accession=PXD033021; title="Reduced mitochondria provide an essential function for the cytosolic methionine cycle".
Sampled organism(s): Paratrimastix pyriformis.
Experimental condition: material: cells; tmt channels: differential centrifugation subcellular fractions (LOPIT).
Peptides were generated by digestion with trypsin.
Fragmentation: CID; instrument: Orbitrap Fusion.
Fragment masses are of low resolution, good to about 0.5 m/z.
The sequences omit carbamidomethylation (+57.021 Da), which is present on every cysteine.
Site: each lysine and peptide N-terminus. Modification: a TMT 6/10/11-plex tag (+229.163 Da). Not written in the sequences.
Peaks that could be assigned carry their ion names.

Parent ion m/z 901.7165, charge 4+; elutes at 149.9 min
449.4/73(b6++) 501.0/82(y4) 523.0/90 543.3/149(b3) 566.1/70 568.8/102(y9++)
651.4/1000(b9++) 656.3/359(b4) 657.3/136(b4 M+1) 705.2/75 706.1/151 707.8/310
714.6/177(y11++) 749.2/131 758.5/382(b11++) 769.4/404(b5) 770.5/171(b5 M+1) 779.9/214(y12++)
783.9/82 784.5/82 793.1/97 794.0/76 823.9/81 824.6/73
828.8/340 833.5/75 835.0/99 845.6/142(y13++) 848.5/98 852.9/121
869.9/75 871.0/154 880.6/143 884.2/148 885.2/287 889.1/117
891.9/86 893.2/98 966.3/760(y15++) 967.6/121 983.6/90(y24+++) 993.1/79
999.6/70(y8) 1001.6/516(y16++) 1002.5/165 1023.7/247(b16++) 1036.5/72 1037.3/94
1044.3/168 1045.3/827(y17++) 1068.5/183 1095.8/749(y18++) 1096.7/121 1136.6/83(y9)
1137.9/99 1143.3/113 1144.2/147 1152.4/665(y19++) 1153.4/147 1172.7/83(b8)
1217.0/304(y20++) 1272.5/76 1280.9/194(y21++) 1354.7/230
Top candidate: NQALLQFQELTSAIQMMQYHQNQQVNIR [99%]
Mods: only the fixed ones; Calculated mass: 3602.8289 Da; Share of listed intensity explained: 62%; Backbone bonds with an ion: 17 of 27; Precursor neutral mass: 3602.837 Da; Order taken from the database: N1-A3, I14-Q15, Q18-Y19, Q21-Q24, V25-R28